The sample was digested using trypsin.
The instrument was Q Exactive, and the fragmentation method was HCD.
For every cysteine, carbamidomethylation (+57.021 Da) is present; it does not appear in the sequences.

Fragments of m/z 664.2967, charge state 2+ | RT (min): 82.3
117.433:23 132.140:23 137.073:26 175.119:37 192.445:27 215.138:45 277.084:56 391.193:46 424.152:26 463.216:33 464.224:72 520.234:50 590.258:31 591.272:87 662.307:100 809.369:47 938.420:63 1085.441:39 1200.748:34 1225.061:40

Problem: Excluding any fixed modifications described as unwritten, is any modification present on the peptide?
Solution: Yes, report oxidation on M3.

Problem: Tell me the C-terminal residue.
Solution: Arginine, R.

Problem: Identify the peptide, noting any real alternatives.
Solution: LEM(ox)EFAAETDR
Conf.: 0.99

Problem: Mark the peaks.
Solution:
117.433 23 unassigned
132.140 23 unassigned
137.073 26 unassigned
175.119 37 y1
192.445 27 unassigned
215.138 45 a2
277.084 56 internal EM(ox)
391.193 46 y3
424.152 26 internal M(ox)EF
463.216 33 unassigned
464.224 72 unassigned
520.234 50 y4
590.258 31 unassigned
591.272 87 y5
662.307 100 y6
809.369 47 y7
938.420 63 y8
1085.441 39 unassigned
1200.748 34 unassigned
1225.061 40 unassigned

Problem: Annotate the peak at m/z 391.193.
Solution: The signal at m/z 391.193 is annotated y3: the last 3 residues (TDR), charge 1+.

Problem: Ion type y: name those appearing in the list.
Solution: y1, y3, y4, y5, y6, y7 and y8.